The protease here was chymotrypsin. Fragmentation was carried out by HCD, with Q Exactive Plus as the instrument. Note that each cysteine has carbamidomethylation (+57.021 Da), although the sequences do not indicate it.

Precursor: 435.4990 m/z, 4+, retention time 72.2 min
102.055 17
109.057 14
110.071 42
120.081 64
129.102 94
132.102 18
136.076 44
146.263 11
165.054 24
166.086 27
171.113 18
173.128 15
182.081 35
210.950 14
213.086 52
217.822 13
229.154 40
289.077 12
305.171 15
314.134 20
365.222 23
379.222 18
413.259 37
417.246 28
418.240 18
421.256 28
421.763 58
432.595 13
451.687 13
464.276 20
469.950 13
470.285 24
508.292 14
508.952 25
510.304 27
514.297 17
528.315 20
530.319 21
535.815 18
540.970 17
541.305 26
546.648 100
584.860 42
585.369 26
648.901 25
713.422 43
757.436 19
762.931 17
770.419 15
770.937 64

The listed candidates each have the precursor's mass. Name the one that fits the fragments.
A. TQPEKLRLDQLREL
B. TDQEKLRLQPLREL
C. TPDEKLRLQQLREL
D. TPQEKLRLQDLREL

TPDEKLRLQQLREL (C).

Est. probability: 0.99
Fragment assignments: 132.10 is y1 +L, 417.25 is y3 +RE, 530.32 is y4 +L, 528.32 is y8^2+, 584.86 is y9^2+ +L, 648.90 is y10^2+ +K, 713.42 is y11^2+ +E, 770.94 is y12^2+ +D, 514.30 is y12^3+, 546.65 is y13^3+ +P, 314.13 is b3 +TPD, 541.31 is b9^2+, 171.11 is a2, 102.06 is E immonium